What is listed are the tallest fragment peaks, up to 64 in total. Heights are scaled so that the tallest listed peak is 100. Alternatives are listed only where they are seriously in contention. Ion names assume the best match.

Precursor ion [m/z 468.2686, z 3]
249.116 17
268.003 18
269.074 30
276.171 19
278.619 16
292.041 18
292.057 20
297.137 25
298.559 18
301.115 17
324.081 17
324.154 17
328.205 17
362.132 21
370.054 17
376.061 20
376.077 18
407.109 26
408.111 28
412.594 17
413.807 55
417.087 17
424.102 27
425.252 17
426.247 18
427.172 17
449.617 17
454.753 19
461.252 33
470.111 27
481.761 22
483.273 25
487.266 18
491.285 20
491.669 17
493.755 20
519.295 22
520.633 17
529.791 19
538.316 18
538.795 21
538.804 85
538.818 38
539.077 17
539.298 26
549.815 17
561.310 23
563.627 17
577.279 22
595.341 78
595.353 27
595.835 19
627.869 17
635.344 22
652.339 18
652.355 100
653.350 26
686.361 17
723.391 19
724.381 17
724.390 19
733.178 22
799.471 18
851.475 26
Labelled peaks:
y4: 538.316
y6 +GG: 652.355
y7 +A: 723.391
y8 +K: 851.475
y8++: 426.247
y10++ +PQ: 538.804
y11++ +L: 595.341
y9-NH3++: 481.761
int(PQKA): 425.252
int(PQKAGG): 539.298
Proposed peptide: VNLPQKAGGFLMK
Est. probability: 99%
Mods: none
Molecular formula: C64H107N17O16S
Mass error: +2.7 ppm
Explained intensity: 26%
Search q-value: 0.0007
Species: Mus musculus
Measured neutral mass: 1401.784 Da
Residues whose order the peaks leave open: V1-N2, P4-Q5, F10-K13

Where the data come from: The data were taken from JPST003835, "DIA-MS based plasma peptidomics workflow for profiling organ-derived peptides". Sample: Mus musculus. Recorded for this sample: material: kidney; extract: endogenous peptide extract. Which protease was used? None; the peptides were measured undigested. Which instrument? timsTOF HT.